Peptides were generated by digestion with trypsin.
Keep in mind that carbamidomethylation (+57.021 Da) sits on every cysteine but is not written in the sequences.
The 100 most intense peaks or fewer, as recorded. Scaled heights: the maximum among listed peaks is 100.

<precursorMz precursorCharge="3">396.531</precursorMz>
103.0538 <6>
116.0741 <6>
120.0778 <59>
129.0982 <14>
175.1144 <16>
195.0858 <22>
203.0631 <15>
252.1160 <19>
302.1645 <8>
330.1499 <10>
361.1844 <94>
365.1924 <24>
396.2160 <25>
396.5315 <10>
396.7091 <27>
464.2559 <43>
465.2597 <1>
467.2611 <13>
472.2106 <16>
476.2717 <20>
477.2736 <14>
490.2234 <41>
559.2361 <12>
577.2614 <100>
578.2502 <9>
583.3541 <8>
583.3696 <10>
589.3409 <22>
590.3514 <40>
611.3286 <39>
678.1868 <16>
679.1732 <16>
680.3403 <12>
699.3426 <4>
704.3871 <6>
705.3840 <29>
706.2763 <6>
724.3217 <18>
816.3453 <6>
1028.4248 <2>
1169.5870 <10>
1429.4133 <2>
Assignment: GHGIVFSEGER (prob. 99%)
Chemical formula: C51H78N16O17
Intensity explained: 60%
Cleavages seen: 8 of 10
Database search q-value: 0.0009
Observed mass: 1186.571 Da
Peak annotations: 120.0778: immonium F, 175.1144: y1, 195.0858: b2, 252.1160: b3, 361.1844: y3, 365.1924: b4, 396.5315: parent+++, 464.2559: b5, 465.2597: b5 M+1, 472.2106: y4-H2O, 490.2234: y4, 559.2361: y5-H2O, 577.2614: y5, 611.3286: b6, 680.3403: b7-H2O, 724.3217: y6